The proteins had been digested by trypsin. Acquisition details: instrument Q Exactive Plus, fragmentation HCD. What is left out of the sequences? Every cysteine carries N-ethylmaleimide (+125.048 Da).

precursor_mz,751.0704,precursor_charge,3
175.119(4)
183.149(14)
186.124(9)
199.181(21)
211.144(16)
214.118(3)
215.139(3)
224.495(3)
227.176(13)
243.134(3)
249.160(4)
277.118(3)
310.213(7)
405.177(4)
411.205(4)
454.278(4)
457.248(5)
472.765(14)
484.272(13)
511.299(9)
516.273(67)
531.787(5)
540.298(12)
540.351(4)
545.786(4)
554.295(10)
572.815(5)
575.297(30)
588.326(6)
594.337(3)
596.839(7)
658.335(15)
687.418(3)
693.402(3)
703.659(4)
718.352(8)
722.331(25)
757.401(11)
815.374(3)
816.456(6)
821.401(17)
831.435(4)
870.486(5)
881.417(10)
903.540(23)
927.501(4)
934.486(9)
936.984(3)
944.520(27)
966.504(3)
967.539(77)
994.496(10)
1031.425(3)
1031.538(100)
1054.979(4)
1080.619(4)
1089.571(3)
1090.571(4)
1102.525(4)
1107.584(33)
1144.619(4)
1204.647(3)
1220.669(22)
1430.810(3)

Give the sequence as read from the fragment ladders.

Neutral mass 2250.189 Da (precursor m/z 751.0704, 3+).

y ladder as read from the C-terminus, with water plus a proton (19.018) as the base:
y1 175.119: +156.101 = R
y ion 575.297: +400.178 = residues not identified by this step
y ion 722.331: +147.034 = M(+15.99)
y ion 821.401: +99.070 = V
y ion 934.486: +113.085 = L/I
y ion 1031.538: +97.052 = P
y ion 1144.619: +113.081 = L/I
Gap from the last y ion to MH+: 1106.58 = residues not identified by this step

b ladder from the N-terminus, baseline proton = 1.007:
b2 227.176: +226.169 = tentatively L/I + L/I
b ion 540.351: +313.175 = residues not identified by this step
b ion 687.418: +147.067 = F
b ion 816.456: +129.038 = E
b ion 944.520: +128.064 = Q
b ion 1107.584: +163.064 = Y
b ion 1220.669: +113.085 = L/I
b ion 1430.810: +210.141 = tentatively L/I + P, order unknown

Result: <226.169><313.175>FEQYLPLVM(ox)<400.178>R, incomplete where a mass is shown. L stands for leucine or isoleucine, which have the same mass.

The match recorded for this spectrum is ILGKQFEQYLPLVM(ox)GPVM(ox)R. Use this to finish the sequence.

226.169 Da is IL, whose residues add up to 226.168.
313.175 Da is GKQ, whose residues add up to 313.175.
400.178 Da is GPVM(ox), whose residues add up to 400.178.
Peptide mass: 2250.190 Da (calculated).

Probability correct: 0.99
Matched peaks:
- y1, 175.119
- LP-CO internal, 183.149
- GK internal, 186.124
- a2, 199.181
- LP internal, 211.144
- b2, 227.176
- FE internal, 277.118
- PLV internal, 310.213
- QFE internal, 405.177
- y7++, 411.205
- y4-CH4SO, 454.278
- PLVM(ox) internal, 457.248
- b8++, 472.765
- y9-CH4SO++, 484.272
- y5-CH4SO, 511.299
- y9++, 516.273
- b5, 540.351
- b9-NH3++, 545.786
- b9++, 554.295
- y10++, 572.815
- y5, 575.297
- y6-CH4SO, 658.335
- b6, 687.418
- y6, 722.331
- y7-CH4SO, 757.401
- b7, 816.456
- y7, 821.401
- y8-CH4SO, 870.486
- b8-NH3, 927.501
- y8, 934.486
- b8, 944.520
- y9-CH4SO, 967.539
- y9, 1031.538
- y10-CH4SO, 1080.619
- b9-H2O, 1089.571
- b9, 1107.584
- y10, 1144.619
- b10, 1220.669
- b12, 1430.810